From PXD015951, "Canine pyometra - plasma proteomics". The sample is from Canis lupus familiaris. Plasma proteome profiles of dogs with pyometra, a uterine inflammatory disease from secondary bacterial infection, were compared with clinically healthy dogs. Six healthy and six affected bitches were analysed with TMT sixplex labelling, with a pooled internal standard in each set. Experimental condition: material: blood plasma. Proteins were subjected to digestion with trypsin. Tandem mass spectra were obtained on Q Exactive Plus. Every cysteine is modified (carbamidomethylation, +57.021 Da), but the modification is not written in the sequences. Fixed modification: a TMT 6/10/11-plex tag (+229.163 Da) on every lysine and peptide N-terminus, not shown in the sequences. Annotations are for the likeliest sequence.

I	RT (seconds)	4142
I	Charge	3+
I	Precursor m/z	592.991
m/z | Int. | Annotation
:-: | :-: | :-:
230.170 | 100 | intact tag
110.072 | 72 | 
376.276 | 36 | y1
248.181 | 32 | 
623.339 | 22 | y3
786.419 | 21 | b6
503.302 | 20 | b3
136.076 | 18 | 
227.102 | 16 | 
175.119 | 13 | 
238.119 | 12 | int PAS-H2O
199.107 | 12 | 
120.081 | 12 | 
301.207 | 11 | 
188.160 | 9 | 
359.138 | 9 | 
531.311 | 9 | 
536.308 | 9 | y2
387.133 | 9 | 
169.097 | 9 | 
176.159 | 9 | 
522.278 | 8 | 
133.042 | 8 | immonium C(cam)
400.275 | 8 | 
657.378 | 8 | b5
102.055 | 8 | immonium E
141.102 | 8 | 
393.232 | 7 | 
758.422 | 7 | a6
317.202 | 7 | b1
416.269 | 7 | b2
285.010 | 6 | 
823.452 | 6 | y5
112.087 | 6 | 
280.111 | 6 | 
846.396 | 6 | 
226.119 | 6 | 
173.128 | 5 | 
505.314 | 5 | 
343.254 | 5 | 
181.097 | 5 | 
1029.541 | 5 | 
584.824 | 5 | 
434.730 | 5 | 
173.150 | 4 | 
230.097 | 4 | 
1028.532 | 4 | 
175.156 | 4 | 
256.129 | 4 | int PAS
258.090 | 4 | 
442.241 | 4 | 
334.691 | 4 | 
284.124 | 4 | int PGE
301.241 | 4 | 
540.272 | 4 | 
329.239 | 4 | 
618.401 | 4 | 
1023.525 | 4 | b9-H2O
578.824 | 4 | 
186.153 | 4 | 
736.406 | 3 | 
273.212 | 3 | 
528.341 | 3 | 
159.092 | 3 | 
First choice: SVSPGEPASISCK
Match confidence: near certain, 99%
PTMs: only the fixed ones | Chemical formula: C70[13C]8H131N17[15N]2O25S | Intensity explained: 41% | Observed mass: 1775.951 Da